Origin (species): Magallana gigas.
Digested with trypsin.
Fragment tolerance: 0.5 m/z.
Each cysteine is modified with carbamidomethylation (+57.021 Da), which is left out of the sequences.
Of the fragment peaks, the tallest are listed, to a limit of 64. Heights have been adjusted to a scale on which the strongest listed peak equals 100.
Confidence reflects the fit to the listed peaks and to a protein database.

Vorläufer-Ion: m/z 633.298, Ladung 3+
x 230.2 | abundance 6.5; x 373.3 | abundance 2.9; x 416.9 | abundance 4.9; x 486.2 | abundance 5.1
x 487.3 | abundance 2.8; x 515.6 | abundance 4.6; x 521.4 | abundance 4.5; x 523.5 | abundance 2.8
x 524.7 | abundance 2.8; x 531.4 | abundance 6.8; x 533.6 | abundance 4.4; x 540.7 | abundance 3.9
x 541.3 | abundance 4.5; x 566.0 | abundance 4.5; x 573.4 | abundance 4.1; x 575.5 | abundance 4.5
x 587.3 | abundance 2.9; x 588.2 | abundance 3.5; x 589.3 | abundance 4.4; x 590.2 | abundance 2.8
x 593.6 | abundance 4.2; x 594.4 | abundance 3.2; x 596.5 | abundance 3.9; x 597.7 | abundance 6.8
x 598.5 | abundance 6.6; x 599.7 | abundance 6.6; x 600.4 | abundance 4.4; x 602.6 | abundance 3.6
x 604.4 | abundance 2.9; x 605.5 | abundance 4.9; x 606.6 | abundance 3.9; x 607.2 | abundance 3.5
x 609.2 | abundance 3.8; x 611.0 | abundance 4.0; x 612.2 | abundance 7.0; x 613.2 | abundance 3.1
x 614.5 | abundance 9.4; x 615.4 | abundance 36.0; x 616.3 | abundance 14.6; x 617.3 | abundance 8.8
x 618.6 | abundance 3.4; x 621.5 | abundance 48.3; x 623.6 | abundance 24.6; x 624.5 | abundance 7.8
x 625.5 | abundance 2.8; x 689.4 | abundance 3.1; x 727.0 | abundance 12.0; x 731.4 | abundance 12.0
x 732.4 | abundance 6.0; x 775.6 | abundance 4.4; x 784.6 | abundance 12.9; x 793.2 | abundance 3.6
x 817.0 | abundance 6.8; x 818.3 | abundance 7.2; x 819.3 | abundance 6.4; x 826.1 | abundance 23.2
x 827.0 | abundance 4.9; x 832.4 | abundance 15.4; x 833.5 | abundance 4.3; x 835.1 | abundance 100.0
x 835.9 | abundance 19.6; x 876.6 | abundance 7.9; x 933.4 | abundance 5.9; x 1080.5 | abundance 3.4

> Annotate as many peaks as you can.
y4: 486.2
y7: 731.4
y8: 832.4
y9: 933.4
y10: 1080.5
y11^2: 605.5
y14^2: 727.0
y15^2: 784.6
y16^2: 835.1
b2: 230.2
b7: 689.4
b8: 818.3
b17^2: 876.6
y6-H2O: 612.2
y16-H2O^2: 826.1
y6-H2O isotope: 613.2
y7 isotope: 732.4
y8 isotope: 833.5

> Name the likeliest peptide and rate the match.
1. TKTDSGVEFTTTGSHSDK | confident, 99%

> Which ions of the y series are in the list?
y4, y7, y8, y9, y10, y11, y14, y15 and y16.